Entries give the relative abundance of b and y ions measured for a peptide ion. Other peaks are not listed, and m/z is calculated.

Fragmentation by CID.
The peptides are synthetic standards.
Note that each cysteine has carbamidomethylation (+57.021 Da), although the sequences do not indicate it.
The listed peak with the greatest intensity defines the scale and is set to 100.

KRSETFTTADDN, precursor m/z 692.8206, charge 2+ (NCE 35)
248.088 | 1 <y2>
363.115 | 8 <y3>
434.152 | 1 <y4>
476.248 | 3 <b8^2>
511.767 | 11 <b9^2>
535.199 | 11 <y5>
569.280 | 63 <b10^2>
602.326 | 11 <b5>
626.794 | 100 <b11^2>
628.773 | 1 <y11^2>
636.247 | 19 <y6>
749.394 | 4 <b6>
783.316 | 3 <y7>
850.442 | 12 <b7>
951.489 | 7 <b8>
1022.527 | 10 <b9>
1137.553 | 2 <b10>

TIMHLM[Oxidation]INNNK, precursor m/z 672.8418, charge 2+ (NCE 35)
215.139 | 5 <b2>
261.156 | 5 <y2>
298.665 | 4 <b5^2>
346.180 | 5 <b3>
372.183 | 1 <b6^2>
375.199 | 5 <y3>
428.725 | 5 <b7^2>
431.726 | 4 <y7^2>
483.238 | 17 <b4>
485.746 | 5 <b8^2>
489.242 | 14 <y4>
500.256 | 36 <y8^2>
542.768 | 2 <b9^2>
565.776 | 100 <y9^2>
596.323 | 31 <b5>
599.789 | 7 <b10^2>
602.326 | 20 <y5>
622.318 | 10 <y10^2>
743.358 | 23 <b6>
749.361 | 30 <y6>
856.442 | 18 <b7>
862.445 | 43 <y7>
970.485 | 7 <b8>
999.504 | 18 <y8>
1084.528 | 10 <b9>
1130.545 | 19 <y9>
1198.571 | 13 <b10>

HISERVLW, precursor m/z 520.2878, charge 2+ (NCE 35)
205.097 | 4 <y1>
251.150 | 34 <b2>
312.167 | 2 <b5^2>
318.181 | 2 <y2>
361.701 | 7 <b6^2>
418.243 | 32 <b7^2>
467.225 | 2 <b4>
573.351 | 3 <y4>
623.326 | 1 <b5>
702.393 | 4 <y5>
722.394 | 4 <b6>
789.425 | 100 <y6>
835.478 | 8 <b7>
902.509 | 19 <y7>

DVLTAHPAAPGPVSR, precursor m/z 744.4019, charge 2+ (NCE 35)
426.240 | 2 <y9^2>
429.234 | 1 <b4>
494.770 | 6 <y10^2>
500.271 | 2 <b5>
530.288 | 1 <y11^2>
580.812 | 4 <y12^2>
612.346 | 21 <y6>
613.830 | 5 <b13^2>
637.330 | 40 <b6>
683.383 | 7 <y7>
686.888 | 10 <y14^2>
754.421 | 5 <y8>
805.420 | 4 <b8>
851.473 | 100 <y9>
876.457 | 15 <b9>
988.532 | 21 <y10>
1059.569 | 6 <y11>
1160.617 | 3 <y12>

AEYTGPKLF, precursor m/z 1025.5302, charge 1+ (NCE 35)
407.265 | 2 <y3>
504.318 | 20 <y4>
522.219 | 1 <b5>
561.340 | 17 <y5>
662.387 | 21 <y6>
747.367 | 16 <b7>
825.451 | 37 <y7>
860.451 | 100 <b8>
954.493 | 1 <y8>

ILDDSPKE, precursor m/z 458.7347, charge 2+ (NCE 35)
148.060 | 2 <y1>
227.175 | 28 <b2>
276.155 | 2 <y2>
342.202 | 6 <b3>
373.208 | 4 <y3>
402.193 | 2 <y7^2>
544.261 | 2 <b5>
575.267 | 8 <y5>
690.294 | 100 <y6>
769.409 | 4 <b7>
803.378 | 11 <y7>

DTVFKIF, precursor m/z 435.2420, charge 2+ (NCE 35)
166.086 | 14 <y1>
217.082 | 35 <b2>
279.170 | 6 <y2>
316.150 | 15 <b3>
327.205 | 16 <y5^2>
352.703 | 3 <b6^2>
377.729 | 7 <y6^2>
407.265 | 47 <y3>
463.219 | 5 <b4>
554.334 | 100 <y4>
591.314 | 5 <b5>
653.402 | 85 <y5>
704.398 | 24 <b6>

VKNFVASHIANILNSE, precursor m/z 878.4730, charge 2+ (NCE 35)
342.214 | 2 <b3>
349.135 | 8 <y3>
462.219 | 18 <y4>
489.282 | 5 <b4>
534.303 | 1 <b10^2>
549.283 | 1 <y10^2>
575.304 | 8 <y5>
588.350 | 13 <b5>
591.325 | 8 <b11^2>
634.336 | 9 <y12^2>
647.867 | 39 <b12^2>
659.388 | 14 <b6>
689.346 | 12 <y6>
704.409 | 48 <b13^2>
707.870 | 4 <y13^2>
746.420 | 10 <b7>
760.384 | 9 <y7>
761.430 | 96 <b14^2>
764.891 | 2 <y14^2>
804.946 | 53 <b15^2>
828.939 | 5 <y15^2>
883.478 | 3 <b8>
996.562 | 42 <b9>
1010.527 | 13 <y9>
1067.600 | 46 <b10>
1097.559 | 21 <y10>
1168.596 | 26 <y11>
1181.643 | 28 <b11>
1267.664 | 10 <y12>
1294.727 | 100 <b12>
1407.811 | 49 <b13>
1414.733 | 4 <y13>
1521.854 | 2 <b14>
1528.775 | 9 <y14>

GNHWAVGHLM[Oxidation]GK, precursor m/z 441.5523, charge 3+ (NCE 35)
155.069 | 1 <b3^2>
172.072 | 2 <b2>
204.134 | 1 <y2>
301.160 | 9 <y5^2>
309.131 | 3 <b3>
329.671 | 11 <y6^2>
351.170 | 3 <y3>
379.205 | 4 <y7^2>
414.723 | 38 <y8^2>
430.202 | 100 <b8^2>
464.254 | 12 <y4>
486.744 | 3 <b9^2>
495.210 | 2 <b4>
507.763 | 14 <y9^2>
560.261 | 3 <b10^2>
566.247 | 4 <b5>
576.293 | 22 <y10^2>
588.772 | 7 <b11^2>
601.313 | 3 <y5>
658.334 | 9 <y6>
665.315 | 2 <b6>
722.337 | 2 <b7>
757.403 | 2 <y7>
828.440 | 1 <y8>

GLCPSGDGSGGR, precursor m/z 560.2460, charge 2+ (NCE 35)
171.113 | 1 <b2>
303.136 | 3 <y7^2>
331.143 | 36 <b3>
395.178 | 2 <y9^2>
433.215 | 3 <y5>
475.193 | 90 <y10^2>
515.228 | 1 <b5>
548.242 | 2 <y6>
605.264 | 3 <y7>
687.277 | 2 <b7>
692.296 | 2 <y8>
789.349 | 100 <y9>
949.379 | 4 <y10>

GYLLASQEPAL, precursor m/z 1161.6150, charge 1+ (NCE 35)
429.234 | 1 <y4>
447.260 | 2 <b4>
518.297 | 4 <b5>
557.293 | 2 <y5>
605.329 | 3 <b6>
644.325 | 8 <y6>
715.362 | 11 <y7>
733.388 | 9 <b7>
828.446 | 7 <y8>
862.430 | 100 <b8>
941.530 | 6 <y9>
959.483 | 5 <b9>
1030.520 | 26 <b10>

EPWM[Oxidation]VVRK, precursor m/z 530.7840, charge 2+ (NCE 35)
303.214 | 24 <y2>
402.282 | 11 <y3>
417.736 | 45 <y6^2>
457.731 | 11 <b7^2>
466.263 | 100 <y7^2>
501.351 | 13 <y4>
648.386 | 8 <y5>
834.465 | 5 <y6>
914.455 | 11 <b7>